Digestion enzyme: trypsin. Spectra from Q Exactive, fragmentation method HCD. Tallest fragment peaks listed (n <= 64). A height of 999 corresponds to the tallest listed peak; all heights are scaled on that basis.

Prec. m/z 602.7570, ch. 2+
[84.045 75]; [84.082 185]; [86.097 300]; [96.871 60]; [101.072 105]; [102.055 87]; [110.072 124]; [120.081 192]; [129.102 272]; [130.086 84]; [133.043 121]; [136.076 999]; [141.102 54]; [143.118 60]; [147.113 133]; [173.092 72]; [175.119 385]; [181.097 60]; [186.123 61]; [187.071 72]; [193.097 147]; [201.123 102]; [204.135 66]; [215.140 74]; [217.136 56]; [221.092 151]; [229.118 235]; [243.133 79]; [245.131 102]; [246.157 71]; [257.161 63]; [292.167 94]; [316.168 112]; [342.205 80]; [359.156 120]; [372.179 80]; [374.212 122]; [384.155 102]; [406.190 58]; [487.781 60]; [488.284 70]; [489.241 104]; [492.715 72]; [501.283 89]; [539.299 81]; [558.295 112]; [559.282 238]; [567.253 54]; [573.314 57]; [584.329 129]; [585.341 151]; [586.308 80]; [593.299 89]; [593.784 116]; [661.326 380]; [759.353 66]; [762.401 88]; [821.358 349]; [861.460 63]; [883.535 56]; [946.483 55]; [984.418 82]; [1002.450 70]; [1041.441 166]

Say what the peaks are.
175.119 y1; 246.157 y2; 374.212 y3; 489.241 y4; 661.326 y6; 821.358 y7; 984.418 y8; 492.715 y8(2+); 1041.441 y9; 221.092 b2; 384.155 b3; 193.097 a2; 84.045 immonium Q-NH3; 101.072 immonium Q; 133.043 immonium C(cam); 136.076 immonium Y

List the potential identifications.
YGYC[Carbamidomethyl]TADQAR
Probability: 0.99

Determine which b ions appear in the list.
b2 and b3.

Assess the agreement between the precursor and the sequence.
The calculated m/z equals 602.7562; accordingly, the error equals +1.3 ppm.

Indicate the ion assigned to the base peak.
m/z 136.076 corresponds to immonium Y, i.e. the immonium ion of tyrosine.